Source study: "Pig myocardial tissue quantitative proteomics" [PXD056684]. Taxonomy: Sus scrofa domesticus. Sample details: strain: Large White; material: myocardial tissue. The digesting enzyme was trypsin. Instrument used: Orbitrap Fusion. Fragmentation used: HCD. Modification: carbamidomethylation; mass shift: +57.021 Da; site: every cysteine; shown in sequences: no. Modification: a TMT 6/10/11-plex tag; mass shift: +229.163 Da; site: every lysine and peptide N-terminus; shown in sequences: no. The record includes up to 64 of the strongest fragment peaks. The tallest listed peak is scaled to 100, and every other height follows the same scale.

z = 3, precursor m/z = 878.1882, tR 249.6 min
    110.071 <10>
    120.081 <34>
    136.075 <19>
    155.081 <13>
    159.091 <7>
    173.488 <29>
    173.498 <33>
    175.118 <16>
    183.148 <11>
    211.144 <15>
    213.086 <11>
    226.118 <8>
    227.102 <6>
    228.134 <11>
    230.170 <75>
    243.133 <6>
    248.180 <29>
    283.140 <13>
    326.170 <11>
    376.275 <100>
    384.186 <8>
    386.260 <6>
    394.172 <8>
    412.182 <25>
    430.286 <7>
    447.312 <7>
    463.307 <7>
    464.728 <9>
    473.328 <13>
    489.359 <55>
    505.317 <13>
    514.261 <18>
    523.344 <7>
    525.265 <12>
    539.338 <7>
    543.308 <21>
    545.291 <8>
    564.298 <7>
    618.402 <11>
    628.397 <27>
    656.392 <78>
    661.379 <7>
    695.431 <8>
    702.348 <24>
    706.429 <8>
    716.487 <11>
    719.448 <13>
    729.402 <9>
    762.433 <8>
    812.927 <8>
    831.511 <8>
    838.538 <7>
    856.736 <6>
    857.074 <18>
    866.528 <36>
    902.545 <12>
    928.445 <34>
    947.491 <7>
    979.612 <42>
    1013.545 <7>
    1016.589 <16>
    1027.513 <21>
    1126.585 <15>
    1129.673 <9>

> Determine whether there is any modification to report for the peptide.
The answer is no.

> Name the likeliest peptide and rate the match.
GAQGIPLIPGAGEIINADNIIK
P(correct): 0.99
Other candidates: none

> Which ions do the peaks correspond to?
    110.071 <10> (unknown)
    120.081 <34> (unknown)
    136.075 <19> (unknown)
    155.081 <13> (unknown)
    159.091 <7> (unknown)
    173.488 <29> (unknown)
    173.498 <33> (unknown)
    175.118 <16> (unknown)
    183.148 <11> (unknown)
    211.144 <15> (unknown)
    213.086 <11> (unknown)
    226.118 <8> (internal PGA)
    227.102 <6> (unknown)
    228.134 <11> (unknown)
    230.170 <75> (tag ion)
    243.133 <6> (unknown)
    248.180 <29> (unknown)
    283.140 <13> (internal PGAG)
    326.170 <11> (unknown)
    376.275 <100> (y1)
    384.186 <8> (unknown)
    386.260 <6> (unknown)
    394.172 <8> (unknown)
    412.182 <25> (internal PGAGE)
    430.286 <7> (unknown)
    447.312 <7> (unknown)
    463.307 <7> (unknown)
    464.728 <9> (unknown)
    473.328 <13> (unknown)
    489.359 <55> (y2)
    505.317 <13> (unknown)
    514.261 <18> (unknown)
    523.344 <7> (unknown)
    525.265 <12> (internal PGAGEI)
    539.338 <7> (unknown)
    543.308 <21> (b4)
    545.291 <8> (unknown)
    564.298 <7> (unknown)
    618.402 <11> (unknown)
    628.397 <27> (a5)
    656.392 <78> (b5)
    661.379 <7> (unknown)
    695.431 <8> (unknown)
    702.348 <24> (unknown)
    706.429 <8> (unknown)
    716.487 <11> (y4)
    719.448 <13> (unknown)
    729.402 <9> (unknown)
    762.433 <8> (unknown)
    812.927 <8> (unknown)
    831.511 <8> (y5)
    838.538 <7> (a7)
    856.736 <6> (unknown)
    857.074 <18> (unknown)
    866.528 <36> (b7)
    902.545 <12> (y6)
    928.445 <34> (unknown)
    947.491 <7> (unknown)
    979.612 <42> (b8)
    1013.545 <7> (unknown)
    1016.589 <16> (y7)
    1027.513 <21> (unknown)
    1126.585 <15> (unknown)
    1129.673 <9> (y8)

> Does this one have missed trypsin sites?
No.